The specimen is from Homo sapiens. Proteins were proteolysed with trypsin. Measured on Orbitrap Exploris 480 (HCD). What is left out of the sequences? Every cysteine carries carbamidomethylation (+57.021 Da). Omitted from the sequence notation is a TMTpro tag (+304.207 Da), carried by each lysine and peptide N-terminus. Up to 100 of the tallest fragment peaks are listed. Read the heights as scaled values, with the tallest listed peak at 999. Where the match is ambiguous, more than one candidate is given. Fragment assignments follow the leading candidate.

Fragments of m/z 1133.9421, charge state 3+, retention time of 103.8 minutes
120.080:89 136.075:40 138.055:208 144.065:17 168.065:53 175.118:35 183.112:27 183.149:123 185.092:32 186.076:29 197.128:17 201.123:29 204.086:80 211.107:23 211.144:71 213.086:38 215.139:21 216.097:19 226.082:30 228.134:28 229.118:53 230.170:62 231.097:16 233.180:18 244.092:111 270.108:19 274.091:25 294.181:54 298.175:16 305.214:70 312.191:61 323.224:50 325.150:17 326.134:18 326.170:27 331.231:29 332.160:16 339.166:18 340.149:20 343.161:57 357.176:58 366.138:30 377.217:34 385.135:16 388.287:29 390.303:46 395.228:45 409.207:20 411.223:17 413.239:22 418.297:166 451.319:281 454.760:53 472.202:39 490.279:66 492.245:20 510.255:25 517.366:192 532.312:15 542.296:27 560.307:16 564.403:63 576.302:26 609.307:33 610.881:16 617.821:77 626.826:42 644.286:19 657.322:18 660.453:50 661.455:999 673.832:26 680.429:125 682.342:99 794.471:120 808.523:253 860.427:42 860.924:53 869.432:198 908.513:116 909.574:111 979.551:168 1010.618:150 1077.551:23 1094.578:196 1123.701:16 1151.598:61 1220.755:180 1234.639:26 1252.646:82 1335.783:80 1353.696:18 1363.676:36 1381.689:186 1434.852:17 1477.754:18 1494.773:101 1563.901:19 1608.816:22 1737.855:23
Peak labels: [(451.319, "y1"), (564.403, "y2"), (661.455, "y3"), (331.231, "y3++"), (808.523, "y4"), (909.574, "y5"), (1010.618, "y6"), (1123.701, "y7"), (1220.755, "y8"), (610.881, "y8++"), (1335.783, "y9"), (1434.852, "y10"), (1563.901, "y11"), (418.297, "b1"), (517.366, "b2"), (680.429, "b3"), (794.471, "b4"), (908.513, "b5"), (979.551, "b6"), (1094.578, "b7"), (1151.598, "b8"), (1252.646, "b9"), (1381.689, "b10"), (1494.773, "b11"), (1608.816, "b12"), (1737.855, "b13"), (1077.551, "b7-NH3"), (1234.639, "b9-H2O"), (1363.676, "b10-H2O"), (1477.754, "b11-NH3"), (390.303, "a1"), (1353.696, "a10"), (183.149, "internal PI-CO"), (185.092, "internal DP-CO"), (197.128, "internal IT-H2O"), (201.123, "internal EV-CO"), (211.107, "internal EV-H2O"), (211.144, "internal PI"), (213.086, "internal DP"), (215.139, "internal IT"), (216.097, "internal NE-CO"), (226.082, "internal NE-H2O"), (228.134, "internal IN"), (229.118, "internal EV"), (231.097, "internal TE"), (244.092, "internal NE"), (294.181, "internal PIT-H2O"), (312.191, "internal PIT"), (325.150, "internal NEV-H2O"), (326.170, "internal DPI"), (339.166, "internal EIN-H2O"), (343.161, "internal NEV"), (357.176, "internal EIN"), (413.239, "internal PITT"), (472.202, "internal NEVE"), (560.307, "internal PITTF"), (120.080, "F immonium"), (136.075, "Y immonium"), (305.214, "tag ion")]
Putative IDs:
1) IVYNNADGTEINEVEVDPITTFPLK (confidence 0.99)
Molecular formula: C141[13C]14H245N31[15N]4O49; Calculated mass: 3398.8106 Da; Mass error: -1.8 ppm; Explained intensity: 74%; Bond coverage: 24 of 24; From protein: Collagen alpha-1(XIV) chain (COL14A1, Q05707); Protein positions: 567-591; Taxon: Homo sapiens